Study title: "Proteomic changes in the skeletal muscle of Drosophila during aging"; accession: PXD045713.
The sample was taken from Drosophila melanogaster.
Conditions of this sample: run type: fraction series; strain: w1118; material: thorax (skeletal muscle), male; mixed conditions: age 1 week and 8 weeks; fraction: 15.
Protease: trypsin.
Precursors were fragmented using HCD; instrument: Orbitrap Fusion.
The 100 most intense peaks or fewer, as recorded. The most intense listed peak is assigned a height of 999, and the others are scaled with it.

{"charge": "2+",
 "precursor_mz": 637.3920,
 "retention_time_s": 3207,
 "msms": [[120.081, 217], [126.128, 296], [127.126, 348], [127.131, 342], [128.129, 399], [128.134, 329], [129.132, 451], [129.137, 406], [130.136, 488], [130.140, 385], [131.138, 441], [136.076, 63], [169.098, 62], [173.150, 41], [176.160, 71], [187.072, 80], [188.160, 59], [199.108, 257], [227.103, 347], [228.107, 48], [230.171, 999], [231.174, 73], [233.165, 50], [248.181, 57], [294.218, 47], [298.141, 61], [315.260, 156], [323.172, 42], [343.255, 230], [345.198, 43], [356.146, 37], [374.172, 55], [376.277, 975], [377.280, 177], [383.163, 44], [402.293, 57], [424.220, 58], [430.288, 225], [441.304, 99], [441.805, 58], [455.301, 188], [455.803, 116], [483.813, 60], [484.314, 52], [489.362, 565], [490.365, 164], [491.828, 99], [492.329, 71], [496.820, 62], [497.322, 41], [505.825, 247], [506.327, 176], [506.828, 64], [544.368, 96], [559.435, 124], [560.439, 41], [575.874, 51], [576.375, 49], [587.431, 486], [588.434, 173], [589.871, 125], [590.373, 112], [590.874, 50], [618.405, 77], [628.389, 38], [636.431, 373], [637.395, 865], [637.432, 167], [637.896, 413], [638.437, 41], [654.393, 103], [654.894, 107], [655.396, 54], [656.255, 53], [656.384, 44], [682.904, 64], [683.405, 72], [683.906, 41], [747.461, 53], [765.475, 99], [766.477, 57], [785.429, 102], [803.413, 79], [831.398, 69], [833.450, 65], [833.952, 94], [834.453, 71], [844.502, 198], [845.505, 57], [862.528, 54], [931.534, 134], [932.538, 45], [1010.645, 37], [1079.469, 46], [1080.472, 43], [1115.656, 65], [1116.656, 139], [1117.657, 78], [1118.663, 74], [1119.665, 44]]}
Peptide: [+229.1629]-LSPEEIK[+229.1629]
Assignment confidence: 0.30
Alternatives: [+229.1629]-ISPEEIK[+229.1629], probability 0.30; [+229.1629]-LSPEELK[+229.1629], probability 0.30
Measured neutral mass: 1272.769 Da
Labelled peaks under the best match: reporter ion = 126.128, reporter ion = 127.126, reporter ion = 127.131, reporter ion = 128.129, reporter ion = 128.134, reporter ion = 129.132, reporter ion = 129.137, reporter ion = 130.136, reporter ion = 130.140, reporter ion = 131.138, cleaved tag = 230.171, cleaved tag 13C = 231.174, a1+ = 315.260, b1+ = 343.255, int(PEE) = 356.146, y1+ = 376.277, y1+ 13C = 377.280, a2+ = 402.293, b2+ = 430.288, y2+ = 489.362, y2+ 13C = 490.365, y3+ = 618.405, precursor-H2O++ = 628.389, precursor++ = 637.395, precursor++ 13C = 637.896, b4+ = 656.384, b5+ = 785.429, y5+ = 844.502, y5+ 13C = 845.505, y6+ = 931.534, y6+ 13C = 932.538